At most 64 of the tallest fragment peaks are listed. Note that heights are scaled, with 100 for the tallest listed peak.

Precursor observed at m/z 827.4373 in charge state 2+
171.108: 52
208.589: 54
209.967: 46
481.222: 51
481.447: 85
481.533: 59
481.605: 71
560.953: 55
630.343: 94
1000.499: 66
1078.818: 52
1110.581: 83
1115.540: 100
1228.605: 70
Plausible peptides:
1) ALQLLDGPSEPGETVK	fairly high, 90%
Formula: C72H120N18O26
Backbone bonds with an ion: 4 of 15
Protein: SH2 domain-containing adapter protein E (She, Q8BSD5)
Protein positions: 256-271
Organism: Mus musculus
Observed mass: 1652.860 Da
Order taken from the database: A1-L4, G7-E10, P11-K16
What each peak is: {"y6": 630.34, "y10": 1000.50, "y11": 1115.54, "y12": 1228.61}

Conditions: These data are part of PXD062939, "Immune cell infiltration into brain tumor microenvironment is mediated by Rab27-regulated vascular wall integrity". Sample origin: Mus musculus. The study asks how the small GTPase Rab27 shapes brain vascular integrity and immune cell entry into brain tumors. CD31-positive endothelial cells were sorted from brains of Rab27a/b double heterozygous and double knockout mice, from normal brain and from GL261 glioma tumors, and compared by label-free proteomics. Sample conditions: genotype: Rab27a/b double heterozygous; time: 3 months of age. Digest: trypsin. MS used: Orbitrap Fusion.